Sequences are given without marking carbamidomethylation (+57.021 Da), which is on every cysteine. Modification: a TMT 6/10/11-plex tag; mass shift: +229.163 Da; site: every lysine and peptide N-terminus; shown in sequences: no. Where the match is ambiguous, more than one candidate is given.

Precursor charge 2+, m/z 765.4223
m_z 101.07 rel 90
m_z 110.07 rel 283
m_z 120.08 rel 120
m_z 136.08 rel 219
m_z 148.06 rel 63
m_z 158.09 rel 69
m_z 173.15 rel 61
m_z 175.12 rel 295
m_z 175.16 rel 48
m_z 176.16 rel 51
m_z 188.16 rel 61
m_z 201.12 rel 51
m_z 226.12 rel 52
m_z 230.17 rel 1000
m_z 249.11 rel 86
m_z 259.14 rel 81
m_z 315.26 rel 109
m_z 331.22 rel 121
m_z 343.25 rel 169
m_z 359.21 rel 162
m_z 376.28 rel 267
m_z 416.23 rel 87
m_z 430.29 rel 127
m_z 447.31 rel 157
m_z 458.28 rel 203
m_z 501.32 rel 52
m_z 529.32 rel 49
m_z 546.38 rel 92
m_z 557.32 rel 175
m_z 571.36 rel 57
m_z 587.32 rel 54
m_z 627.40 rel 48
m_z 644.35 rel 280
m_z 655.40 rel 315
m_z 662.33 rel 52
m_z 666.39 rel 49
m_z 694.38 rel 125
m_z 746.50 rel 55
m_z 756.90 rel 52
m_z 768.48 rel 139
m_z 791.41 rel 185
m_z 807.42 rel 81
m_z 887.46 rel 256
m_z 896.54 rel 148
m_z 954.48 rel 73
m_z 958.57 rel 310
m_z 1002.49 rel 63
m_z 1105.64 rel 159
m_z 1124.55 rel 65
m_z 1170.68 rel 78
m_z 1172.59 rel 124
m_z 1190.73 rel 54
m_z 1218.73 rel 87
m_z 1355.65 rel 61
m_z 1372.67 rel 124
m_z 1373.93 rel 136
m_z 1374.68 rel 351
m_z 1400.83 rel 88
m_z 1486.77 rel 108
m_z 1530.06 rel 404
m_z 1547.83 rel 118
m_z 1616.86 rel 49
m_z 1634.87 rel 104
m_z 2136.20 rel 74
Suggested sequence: ISPQIQLSGQTE
Probability: 90%
Calculated mass: 1528.8300 Da
Precursor error: +0.0 ppm
Intensity explained: 26%
Bond coverage: 7 of 11
Protein: Cornulin (CRNN, Q9UBG3)
Location: 179-190
Cleavage: one end was not made by the enzyme
Ions assigned:
101.07: imm Q
148.06: y1
230.17: intact tag
249.11: y2
315.26: a1
343.25: b1
430.29: b2
627.40: a4
655.40: b4
768.48: b5
896.54: b6

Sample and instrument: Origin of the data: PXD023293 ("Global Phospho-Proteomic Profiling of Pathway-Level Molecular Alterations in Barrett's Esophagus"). Taxon: Homo sapiens. The proteins were cleaved with trypsin. Instrument for these spectra: Q Exactive HF-X. Fragments with a clear isotope pattern were recalculated as singly charged ions.